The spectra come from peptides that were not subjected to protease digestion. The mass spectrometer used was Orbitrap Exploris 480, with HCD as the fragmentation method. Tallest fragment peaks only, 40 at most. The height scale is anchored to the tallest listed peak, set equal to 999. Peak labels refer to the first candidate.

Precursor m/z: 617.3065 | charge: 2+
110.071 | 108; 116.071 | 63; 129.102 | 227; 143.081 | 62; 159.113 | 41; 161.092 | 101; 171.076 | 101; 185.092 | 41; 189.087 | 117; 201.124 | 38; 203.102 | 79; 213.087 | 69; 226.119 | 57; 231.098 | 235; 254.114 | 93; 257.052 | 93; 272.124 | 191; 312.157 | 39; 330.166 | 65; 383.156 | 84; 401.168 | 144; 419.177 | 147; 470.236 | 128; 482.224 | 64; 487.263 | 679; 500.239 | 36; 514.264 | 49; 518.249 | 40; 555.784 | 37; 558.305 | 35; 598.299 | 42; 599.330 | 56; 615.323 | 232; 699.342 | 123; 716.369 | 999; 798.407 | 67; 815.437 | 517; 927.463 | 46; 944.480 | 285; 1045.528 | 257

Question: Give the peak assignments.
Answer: y4 487.263, y5 615.323, y6 716.369, y7 815.437, y8 944.480, y9 1045.528, b2 189.087, b4 419.177, b5 518.249, y4-NH3 470.236, y5-NH3 598.299, y6-NH3 699.342, y7-NH3 798.407, y9-H2O++ 514.264, b2-H2O 171.076, b3-H2O 272.124, b4-H2O 401.168, b5-H2O 500.239, a2 161.092, int. TT-H2O 185.092, int. VT 201.124, int. TT 203.102, int. TE-H2O 213.087, int. QP 226.119, int. TE 231.098, int. TEV-H2O 312.157, int. TEV 330.166

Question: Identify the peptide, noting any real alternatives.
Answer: STTEVTQPRTN, probability 99%

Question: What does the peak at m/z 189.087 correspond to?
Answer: It is b2 at m/z 189.087: the first 2 residues (ST), charge 1+.

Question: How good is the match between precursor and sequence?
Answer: The theoretical m/z is 617.3071, which gives an error of -1.0 ppm.